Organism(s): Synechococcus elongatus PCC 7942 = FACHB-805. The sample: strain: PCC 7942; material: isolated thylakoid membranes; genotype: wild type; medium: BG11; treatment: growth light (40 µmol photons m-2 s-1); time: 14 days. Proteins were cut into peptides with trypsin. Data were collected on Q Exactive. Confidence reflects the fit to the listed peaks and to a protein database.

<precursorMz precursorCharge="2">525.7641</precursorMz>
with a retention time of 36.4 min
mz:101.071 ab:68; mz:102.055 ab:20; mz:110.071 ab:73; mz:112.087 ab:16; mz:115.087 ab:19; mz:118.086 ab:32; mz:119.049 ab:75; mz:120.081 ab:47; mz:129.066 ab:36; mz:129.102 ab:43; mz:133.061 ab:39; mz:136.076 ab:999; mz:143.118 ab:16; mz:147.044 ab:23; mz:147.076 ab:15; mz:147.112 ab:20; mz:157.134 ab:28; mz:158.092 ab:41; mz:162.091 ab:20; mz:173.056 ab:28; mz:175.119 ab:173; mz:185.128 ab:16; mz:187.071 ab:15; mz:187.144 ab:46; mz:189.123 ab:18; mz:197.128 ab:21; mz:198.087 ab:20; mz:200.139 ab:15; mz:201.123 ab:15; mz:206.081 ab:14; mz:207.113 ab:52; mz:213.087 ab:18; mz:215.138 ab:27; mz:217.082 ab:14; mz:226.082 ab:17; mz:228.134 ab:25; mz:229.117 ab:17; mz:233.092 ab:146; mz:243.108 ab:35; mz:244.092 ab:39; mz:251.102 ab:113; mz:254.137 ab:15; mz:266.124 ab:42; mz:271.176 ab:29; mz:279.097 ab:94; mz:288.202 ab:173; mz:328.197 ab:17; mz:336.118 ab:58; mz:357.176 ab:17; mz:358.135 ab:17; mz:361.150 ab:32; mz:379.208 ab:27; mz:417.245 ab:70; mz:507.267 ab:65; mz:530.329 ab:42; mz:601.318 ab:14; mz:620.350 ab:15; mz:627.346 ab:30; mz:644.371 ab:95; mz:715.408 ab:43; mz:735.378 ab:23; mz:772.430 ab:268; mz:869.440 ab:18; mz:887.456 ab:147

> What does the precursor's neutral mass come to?
1049.514 Da, which is the difference m/z − 1.00728 multiplied by 2.

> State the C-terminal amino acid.
It is arginine (R).

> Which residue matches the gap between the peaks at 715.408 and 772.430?
It works out to 57.022, which fits glycine (G) (residue mass 57.021).

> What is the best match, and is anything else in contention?
YDGANIEIR (confidence 99%)

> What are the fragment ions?
136.08 = immonium Y; 772.43 = y7; 288.20 = y2; 175.12 = y1; 887.46 = y8; 251.10 = a2; 644.37 = y5; 279.10 = b2; 417.25 = y3; 101.07 = int. GA-28; 336.12 = b3; 715.41 = y6; 530.33 = y4; 158.09 = y1-17; 244.09 = int. DGA; 129.07 = int. GA; 243.11 = int. GAN; 627.35 = y5-17; 271.18 = y2-17; 173.06 = int. DG; 228.13 = int. NI; 102.06 = immonium E; 869.44 = y8-18; 357.18 = int. NIE; 358.14 = int. DGAN; 112.09 = immonium R-17; 200.14 = int. NI-28

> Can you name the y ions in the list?
y1, y2, y3, y4, y5, y6, y7 and y8.